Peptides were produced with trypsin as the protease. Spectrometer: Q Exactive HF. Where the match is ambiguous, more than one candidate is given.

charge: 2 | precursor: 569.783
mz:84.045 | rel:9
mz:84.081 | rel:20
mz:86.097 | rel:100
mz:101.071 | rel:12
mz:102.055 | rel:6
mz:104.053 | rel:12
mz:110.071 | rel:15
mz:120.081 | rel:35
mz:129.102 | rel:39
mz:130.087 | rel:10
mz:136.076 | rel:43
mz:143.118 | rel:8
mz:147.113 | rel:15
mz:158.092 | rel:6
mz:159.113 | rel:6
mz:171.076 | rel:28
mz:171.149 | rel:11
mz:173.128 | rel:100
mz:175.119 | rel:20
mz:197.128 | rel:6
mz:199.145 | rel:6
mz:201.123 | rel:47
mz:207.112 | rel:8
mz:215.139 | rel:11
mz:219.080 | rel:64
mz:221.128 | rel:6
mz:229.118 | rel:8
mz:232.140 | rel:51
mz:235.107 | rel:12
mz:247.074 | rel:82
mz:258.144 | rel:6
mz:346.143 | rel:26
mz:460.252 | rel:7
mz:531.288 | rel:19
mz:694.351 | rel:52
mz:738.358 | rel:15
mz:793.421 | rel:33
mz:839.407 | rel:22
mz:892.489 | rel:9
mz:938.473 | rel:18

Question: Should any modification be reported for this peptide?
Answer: None.

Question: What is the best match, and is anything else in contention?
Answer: DMVVYALDGR
How sure: 99%

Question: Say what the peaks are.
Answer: 175.119: y1 | 232.140: y2 | 460.252: y4 | 531.288: y5 | 694.351: y6 | 793.421: y7 | 892.489: y8 | 247.074: b2 | 346.143: b3 | 158.092: y1-17 | 219.080: a2 | 171.149: internal VV-28 | 199.145: internal VV | 201.123: internal LD-28 | 207.112: internal YA-28 | 229.118: internal LD | 235.107: internal YA | 86.097: immonium L/I | 104.053: immonium M | 136.076: immonium Y

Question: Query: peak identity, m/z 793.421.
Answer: The annotation at m/z 793.421 is y7, which stands for the last 7 residues (VYALDGR), charge 1+.

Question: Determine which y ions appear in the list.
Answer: y1, y2, y4, y5, y6, y7 and y8.

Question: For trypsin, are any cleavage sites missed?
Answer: None.